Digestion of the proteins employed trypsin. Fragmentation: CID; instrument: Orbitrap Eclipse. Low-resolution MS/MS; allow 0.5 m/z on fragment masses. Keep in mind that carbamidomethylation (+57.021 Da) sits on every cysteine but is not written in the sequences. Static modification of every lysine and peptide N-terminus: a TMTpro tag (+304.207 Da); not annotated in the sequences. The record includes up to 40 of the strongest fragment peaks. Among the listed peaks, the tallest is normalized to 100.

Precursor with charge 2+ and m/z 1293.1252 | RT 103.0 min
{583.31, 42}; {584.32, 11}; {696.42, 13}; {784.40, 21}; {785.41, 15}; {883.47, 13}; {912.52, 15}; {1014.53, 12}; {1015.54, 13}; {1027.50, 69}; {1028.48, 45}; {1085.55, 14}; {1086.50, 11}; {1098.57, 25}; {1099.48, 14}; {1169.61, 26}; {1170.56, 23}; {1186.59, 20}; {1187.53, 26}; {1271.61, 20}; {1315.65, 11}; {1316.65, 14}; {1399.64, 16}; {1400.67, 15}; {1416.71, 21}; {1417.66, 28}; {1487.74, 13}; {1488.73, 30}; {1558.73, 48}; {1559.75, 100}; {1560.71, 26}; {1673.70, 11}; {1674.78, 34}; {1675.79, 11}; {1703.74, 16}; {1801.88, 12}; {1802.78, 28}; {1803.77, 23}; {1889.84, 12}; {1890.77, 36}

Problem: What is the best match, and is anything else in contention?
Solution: YDLSEDAATETAMVFGELYR
Certainty: 99%

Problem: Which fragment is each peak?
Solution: b2+ (583.31) | b2+ 13C (584.32) | b3+ (696.42) | y6+ (784.40) | y7+ (883.47) | b5+ (912.52) | y8+ (1014.53) | b6+ (1027.50) | b6+ 13C (1028.48) | y9+ (1085.55) | y9+ 13C (1086.50) | b7+ (1098.57) | b7+ 13C (1099.48) | b8+ (1169.61) | b8+ 13C (1170.56) | y10+ (1186.59) | y11+ (1315.65) | b10+ (1399.64) | b10+ 13C (1400.67) | y12+ (1416.71) | y13+ (1487.74) | y14+ (1558.73) | y15+ (1673.70) | a13+ (1674.78) | b14+ (1801.88) | y16+ (1802.78) | y16+ 13C (1803.77) | y17+ (1889.84)

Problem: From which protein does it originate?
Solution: TerD family protein (J4032_34510, A0ABY3WTD3), residues 143 to 162 (not unique: other genes encoding it, 1).

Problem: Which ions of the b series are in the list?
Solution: b2, b3, b5, b6, b7, b8, b10 and b14.